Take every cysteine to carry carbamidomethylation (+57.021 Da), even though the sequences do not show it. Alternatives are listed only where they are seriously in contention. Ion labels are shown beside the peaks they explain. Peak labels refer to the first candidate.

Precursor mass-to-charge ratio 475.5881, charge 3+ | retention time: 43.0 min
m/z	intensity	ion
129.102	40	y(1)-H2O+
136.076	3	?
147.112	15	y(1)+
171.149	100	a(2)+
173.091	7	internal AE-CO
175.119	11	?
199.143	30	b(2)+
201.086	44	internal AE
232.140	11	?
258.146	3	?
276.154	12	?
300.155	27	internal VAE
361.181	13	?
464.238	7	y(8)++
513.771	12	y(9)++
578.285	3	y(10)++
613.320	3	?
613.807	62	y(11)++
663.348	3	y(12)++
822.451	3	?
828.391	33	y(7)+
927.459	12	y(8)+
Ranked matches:
  VVAEVVSQ(+0.98)GRHDK, probability 90%
Modifications: deamidation on Q8 | Molecular formula: C60H101N19O21 | Theoretical neutral mass: 1423.7419 Da | Precursor error: +0.4 ppm | Bonds covered: 7 of 12 | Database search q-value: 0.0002 | Protein's organism: Pseudomonas putida | Residues whose order the peaks leave open: S7-D12

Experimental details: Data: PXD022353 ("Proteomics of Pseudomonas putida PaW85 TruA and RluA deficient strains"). The biological source of the sample is Pseudomonas putida KT2440. The sample: strain: PaW85 (KT2440 isogenic); material: whole cells; genotype: wild type; medium: M9 glucose + casamino acids; time: mid-log phase. Cleavage enzyme: trypsin. The instrument was LTQ Orbitrap XL.